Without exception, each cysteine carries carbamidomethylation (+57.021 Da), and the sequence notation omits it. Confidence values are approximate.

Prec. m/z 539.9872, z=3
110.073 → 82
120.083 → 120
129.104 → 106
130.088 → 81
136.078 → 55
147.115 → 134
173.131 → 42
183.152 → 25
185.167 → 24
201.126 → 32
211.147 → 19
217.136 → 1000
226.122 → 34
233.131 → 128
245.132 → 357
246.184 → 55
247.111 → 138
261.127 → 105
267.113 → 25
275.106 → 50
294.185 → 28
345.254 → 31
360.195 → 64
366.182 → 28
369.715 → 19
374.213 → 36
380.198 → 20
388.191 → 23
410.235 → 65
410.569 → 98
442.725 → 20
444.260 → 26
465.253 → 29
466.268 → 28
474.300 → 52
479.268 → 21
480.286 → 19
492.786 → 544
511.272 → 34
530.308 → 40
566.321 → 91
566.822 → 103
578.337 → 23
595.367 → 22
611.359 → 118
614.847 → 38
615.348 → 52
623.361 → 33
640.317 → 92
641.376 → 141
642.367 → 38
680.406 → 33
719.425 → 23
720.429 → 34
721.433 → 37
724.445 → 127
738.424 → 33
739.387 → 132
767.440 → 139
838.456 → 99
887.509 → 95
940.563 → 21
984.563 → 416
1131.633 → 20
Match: KVQLGDPLSLTTAFK (90%)
Mods: none; Precursor mass error: +16.1 ppm; Bonds covered: 7 of 14; Source protein: M24 family metallopeptidase (RAK27_07150, A0AAW9JS46); Species: Carnobacterium maltaromaticum; Precursor neutral mass: 1616.940 Da
Fragment ions:
  147.12 y1
  294.19 y2
  466.27 y4
  680.41 y6
  767.44 y7
  641.38 b6
  738.42 b7
  369.72 b7++
  129.10 y1-H2O
  130.09 y1-NH3
  480.29 y9-H2O++
  211.15 b2-NH3
  623.36 b6-H2O
  120.08 F immonium

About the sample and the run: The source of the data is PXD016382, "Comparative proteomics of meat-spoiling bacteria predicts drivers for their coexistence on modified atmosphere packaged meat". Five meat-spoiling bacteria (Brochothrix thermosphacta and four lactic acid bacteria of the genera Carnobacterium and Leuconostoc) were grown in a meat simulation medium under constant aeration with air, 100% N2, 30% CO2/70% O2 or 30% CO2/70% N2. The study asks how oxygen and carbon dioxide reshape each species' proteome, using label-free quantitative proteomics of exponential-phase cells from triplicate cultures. Experimental condition: material: bacterial cells; medium: meat simulation medium; time: exponential growth phase. Cleavage enzyme: trypsin. Instrument: Q Exactive HF-X; fragmentation: HCD.